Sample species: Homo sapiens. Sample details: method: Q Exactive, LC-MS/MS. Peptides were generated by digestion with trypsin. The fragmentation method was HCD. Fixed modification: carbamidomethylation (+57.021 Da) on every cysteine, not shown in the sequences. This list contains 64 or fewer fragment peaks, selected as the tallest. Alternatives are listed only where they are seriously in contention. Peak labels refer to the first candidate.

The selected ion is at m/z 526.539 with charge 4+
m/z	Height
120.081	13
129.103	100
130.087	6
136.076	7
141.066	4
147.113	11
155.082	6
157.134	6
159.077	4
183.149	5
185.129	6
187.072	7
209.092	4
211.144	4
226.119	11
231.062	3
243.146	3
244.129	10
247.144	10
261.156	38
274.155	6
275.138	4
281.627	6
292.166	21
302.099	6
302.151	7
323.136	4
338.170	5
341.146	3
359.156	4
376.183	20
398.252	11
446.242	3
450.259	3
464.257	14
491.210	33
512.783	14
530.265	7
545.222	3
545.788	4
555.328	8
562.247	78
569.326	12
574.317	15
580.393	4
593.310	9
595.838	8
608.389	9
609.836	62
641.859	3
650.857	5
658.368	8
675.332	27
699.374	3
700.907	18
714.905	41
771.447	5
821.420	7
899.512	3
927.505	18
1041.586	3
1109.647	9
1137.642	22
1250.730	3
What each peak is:
120.081  F immonium
129.103  y1-H2O
130.087  y1-NH3
136.076  Y immonium
147.113  y1
155.082  int(PG)
157.134  int(LA-CO)
159.077  int(AD-CO)
183.149  int(PL-CO)
185.129  int(LA)
187.072  int(AD)
211.144  int(PL)
231.062  int(DD)
243.146  y2-H2O
244.129  y2-NH3
261.156  y2
274.155  b2-H2O
275.138  b2-NH3
281.627  y5 2+
292.166  b2
302.099  int(ADD)
302.151  int(PGF)
338.170  y6 2+
359.156  y3-NH3
376.183  y3
398.252  int(VRAA)
446.242  b4
491.210  y4
530.265  int(PGFLD)
545.222  y5-NH3
562.247  y5
574.317  b10 2+
593.310  b5
609.836  b11 2+
641.859  y12 2+
658.368  b12 2+
675.332  y6
699.374  y13 2+
714.905  b13 2+
771.447  b14 2+
821.420  b7
Best hit: KYPGFLDVRAAPLLADDNK
Match probability: 0.99
Modifications: none
Calculated monoisotopic mass: 2102.1160 Da
Intensity explained: 76%
Species: Homo sapiens